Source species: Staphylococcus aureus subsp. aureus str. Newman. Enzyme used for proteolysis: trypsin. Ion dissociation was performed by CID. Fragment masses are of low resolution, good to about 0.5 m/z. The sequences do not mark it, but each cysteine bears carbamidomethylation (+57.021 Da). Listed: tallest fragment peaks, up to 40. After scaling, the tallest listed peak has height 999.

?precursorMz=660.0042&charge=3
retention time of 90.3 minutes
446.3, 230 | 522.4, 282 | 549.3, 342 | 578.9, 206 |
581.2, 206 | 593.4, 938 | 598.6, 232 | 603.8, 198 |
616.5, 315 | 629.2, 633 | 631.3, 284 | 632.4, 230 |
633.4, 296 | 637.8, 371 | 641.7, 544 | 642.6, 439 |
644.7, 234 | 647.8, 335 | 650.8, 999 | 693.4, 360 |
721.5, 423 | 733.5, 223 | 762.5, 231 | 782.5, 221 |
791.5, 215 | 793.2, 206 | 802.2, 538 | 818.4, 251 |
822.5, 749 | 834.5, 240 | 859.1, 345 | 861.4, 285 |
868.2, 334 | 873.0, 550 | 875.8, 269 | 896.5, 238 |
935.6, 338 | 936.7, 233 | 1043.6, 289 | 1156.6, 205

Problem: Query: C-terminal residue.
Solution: Lysine [K].

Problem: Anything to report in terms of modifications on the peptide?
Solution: No, nothing to report.

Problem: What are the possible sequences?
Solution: KIESGMSYFITQPVYSK
How sure: 99%

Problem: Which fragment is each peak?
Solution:
522.4: b9++
578.9: b10++
593.4: y5
629.2: b11++
693.4: b12++
721.5: y6
733.5: b7
782.5: b14-H2O++
791.5: b14++
822.5: y7
873.0: b15++
896.5: b8
935.6: y8
936.7: y8 13C
1043.6: b9
1156.6: b10

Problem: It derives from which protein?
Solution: 5-methyltetrahydrofolate-homocysteine methyltransferase (metH, A0A0H3KAS5), residues 485 to 501.

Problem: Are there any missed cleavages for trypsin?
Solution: n = 1; after K1.

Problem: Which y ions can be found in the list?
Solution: y5, y6, y7 and y8.

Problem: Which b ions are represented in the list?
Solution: b7, b8, b9, b10, b11, b12, b14 and b15.